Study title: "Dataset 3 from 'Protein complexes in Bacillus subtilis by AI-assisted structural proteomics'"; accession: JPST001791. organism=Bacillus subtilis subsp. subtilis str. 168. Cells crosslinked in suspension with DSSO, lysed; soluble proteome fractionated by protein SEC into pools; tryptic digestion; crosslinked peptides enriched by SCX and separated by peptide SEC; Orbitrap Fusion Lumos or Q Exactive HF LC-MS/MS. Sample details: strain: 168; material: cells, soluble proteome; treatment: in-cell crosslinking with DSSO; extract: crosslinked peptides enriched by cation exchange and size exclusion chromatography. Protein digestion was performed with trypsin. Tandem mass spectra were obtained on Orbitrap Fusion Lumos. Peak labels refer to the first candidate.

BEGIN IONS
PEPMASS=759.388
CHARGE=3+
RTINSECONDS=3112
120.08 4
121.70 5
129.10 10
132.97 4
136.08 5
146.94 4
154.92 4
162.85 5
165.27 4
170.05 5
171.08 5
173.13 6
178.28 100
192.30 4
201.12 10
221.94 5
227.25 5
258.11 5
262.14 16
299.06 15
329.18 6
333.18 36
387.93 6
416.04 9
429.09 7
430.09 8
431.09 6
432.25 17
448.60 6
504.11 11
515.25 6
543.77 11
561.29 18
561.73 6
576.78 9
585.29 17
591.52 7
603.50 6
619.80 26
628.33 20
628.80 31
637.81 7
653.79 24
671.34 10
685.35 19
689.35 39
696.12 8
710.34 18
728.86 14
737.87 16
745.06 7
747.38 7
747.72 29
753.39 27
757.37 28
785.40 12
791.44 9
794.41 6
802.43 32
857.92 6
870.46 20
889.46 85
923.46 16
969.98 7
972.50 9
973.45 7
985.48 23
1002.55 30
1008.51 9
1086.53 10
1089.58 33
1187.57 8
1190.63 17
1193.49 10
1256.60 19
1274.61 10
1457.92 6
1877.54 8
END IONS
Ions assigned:
129.10 → y1-H2O
173.13 → internal SL-CO
201.12 → internal SL
258.11 → internal QE
262.14 → y2
329.18 → b3
333.18 → y3
432.25 → y4
515.25 → b5
543.77 → b10++
561.29 → y5
585.29 → b11-H2O++
628.33 → b6
628.80 → b12-H2O++
637.81 → b12++
685.35 → b13-H2O++
689.35 → y6
728.86 → b14-H2O++
737.87 → b14++
753.39 → p-H2O+++
757.37 → b7
785.40 → y7-NH3
794.41 → b15++
802.43 → y7
870.46 → b8
889.46 → y8
972.50 → b18++
985.48 → b9
1002.55 → y9
1086.53 → b10
1089.58 → y10
1187.57 → b11
1190.63 → y11
1256.60 → b12-H2O
1274.61 → b12
Suggested sequence: KAEDALEIDTTSLSIQEVADK
Est. probability: 99%
Modifications: none
Formula: C96H162N24O39
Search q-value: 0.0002
Protein: Cytidylate kinase (cmk, P38493)
Location: 194-214
Organism: Bacillus subtilis
Neutral mass: 2275.142 Da
Order taken from the database: K1-E3, D4-A5, D20-K21